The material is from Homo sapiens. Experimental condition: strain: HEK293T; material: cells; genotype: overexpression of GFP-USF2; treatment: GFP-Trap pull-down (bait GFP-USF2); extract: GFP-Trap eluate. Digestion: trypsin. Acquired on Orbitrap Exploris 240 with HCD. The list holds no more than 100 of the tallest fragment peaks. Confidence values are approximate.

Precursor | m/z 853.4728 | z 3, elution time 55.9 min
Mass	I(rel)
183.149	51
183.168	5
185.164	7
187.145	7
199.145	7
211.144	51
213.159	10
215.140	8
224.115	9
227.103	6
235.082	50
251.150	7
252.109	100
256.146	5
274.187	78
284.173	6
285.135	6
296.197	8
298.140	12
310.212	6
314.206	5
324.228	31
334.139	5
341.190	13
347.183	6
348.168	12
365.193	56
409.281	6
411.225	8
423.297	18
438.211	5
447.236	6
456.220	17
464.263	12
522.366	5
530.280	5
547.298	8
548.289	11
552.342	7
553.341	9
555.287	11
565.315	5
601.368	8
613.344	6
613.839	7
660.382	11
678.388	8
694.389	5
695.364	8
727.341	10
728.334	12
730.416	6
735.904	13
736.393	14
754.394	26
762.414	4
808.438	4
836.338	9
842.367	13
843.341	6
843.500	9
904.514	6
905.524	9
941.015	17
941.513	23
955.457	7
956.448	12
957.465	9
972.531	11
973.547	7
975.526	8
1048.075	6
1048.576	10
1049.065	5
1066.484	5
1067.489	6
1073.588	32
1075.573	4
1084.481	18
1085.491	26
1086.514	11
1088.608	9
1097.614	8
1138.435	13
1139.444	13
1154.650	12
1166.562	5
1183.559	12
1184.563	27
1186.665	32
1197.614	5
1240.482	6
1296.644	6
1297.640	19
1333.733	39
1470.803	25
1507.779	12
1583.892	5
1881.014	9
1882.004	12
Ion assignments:
183.149  int(LP-CO)
185.164  int(LV-CO)
187.145  int(TL-CO)
211.144  int(LP)
213.159  int(LV)
215.140  int(TL)
224.115  a2
227.103  int(PE)
235.082  b2-NH3
251.150  int(HL)
252.109  b2
274.187  y2
285.135  int(HF)
296.197  int(LVT-H2O)
298.140  int(PEA)
314.206  int(LVT)
347.183  b3-H2O
348.168  b3-NH3
365.193  b3
411.225  int(LPEA)
447.236  b4-NH3
464.263  b4
547.298  b5-H2O
548.289  b5-NH3
565.315  b5
601.368  y5
613.344  b11²⁺
660.382  b6-H2O
678.388  b6
730.416  y6
735.904  y12²⁺
843.500  y7
941.015  y16²⁺
941.513  y16²⁺+i
972.531  y8
975.526  b9
1048.075  y18²⁺
1048.576  y18²⁺+i
1073.588  y9
1088.608  b10
1097.614  y19²⁺
1186.665  y10
1333.733  y11
1470.803  y12
1583.892  y13
1881.014  y16
1882.004  y16+i
Top hit: NHLVTLPEAIHFLTEIEVLDVR
P(correct): 0.99
Runners-up: none
Modifications: none
Chemical formula: C117H188N30O34
Monoisotopic mass: 2557.3904 Da
Mass error: +2.4 ppm
Intensity explained: 61%
Cleavages seen: 15 of 21
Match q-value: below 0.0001
From protein: Protein flightless-1 homolog (FLII, Q13045)
Protein positions: 350-371
Residues the ladder does not order: N1-H2, P7-A9, V18-D20, V21-R22